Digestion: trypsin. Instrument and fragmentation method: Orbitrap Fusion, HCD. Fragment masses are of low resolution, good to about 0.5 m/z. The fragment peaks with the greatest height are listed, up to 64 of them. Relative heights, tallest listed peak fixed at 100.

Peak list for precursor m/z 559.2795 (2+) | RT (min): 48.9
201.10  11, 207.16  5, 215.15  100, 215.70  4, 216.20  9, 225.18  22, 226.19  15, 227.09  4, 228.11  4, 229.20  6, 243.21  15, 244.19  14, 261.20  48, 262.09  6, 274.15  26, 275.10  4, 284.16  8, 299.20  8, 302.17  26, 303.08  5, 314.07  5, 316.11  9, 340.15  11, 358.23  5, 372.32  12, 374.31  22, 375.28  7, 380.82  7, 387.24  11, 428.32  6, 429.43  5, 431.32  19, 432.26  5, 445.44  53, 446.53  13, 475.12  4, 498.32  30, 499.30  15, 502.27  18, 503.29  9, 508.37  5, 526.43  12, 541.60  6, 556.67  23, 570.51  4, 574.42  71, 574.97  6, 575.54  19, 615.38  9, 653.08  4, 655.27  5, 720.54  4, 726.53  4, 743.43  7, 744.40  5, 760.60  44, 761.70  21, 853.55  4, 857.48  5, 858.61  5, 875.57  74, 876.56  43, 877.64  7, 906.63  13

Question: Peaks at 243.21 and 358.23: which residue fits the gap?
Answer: The gap equals 115.02 and corresponds to aspartate (D), which has a residue mass of 115.03.

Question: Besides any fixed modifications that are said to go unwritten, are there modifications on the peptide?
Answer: No modification to report.

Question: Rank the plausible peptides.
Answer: EIDWEALNK, probability 99%

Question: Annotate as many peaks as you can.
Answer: 261.20 y2 +NK, 374.31 y3 +L, 445.44 y4 +A, 574.42 y5 +E, 760.60 y6 +W, 380.82 y6(2+), 875.57 y7 +D, 243.21 b2 +EI, 358.23 b3 +D, 428.32 y4-NH3, 743.43 y6-NH3, 225.18 b2-H2O, 340.15 b3-H2O, 526.43 b4-H2O, 655.27 b5-H2O, 726.53 b6-H2O, 215.15 a2, 375.28 y3 isotope, 446.53 y4 isotope, 761.70 y6 isotope, 876.56 y7 isotope

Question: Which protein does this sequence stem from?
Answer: Glutamate--tRNA ligase, chloroplastic/mitochondrial (OVA3, Q9FEA2), residues 548 to 556; number of other genes with the same peptide: 2.

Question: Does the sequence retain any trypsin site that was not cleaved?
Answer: Zero missed sites.

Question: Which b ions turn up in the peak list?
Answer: b2 and b3.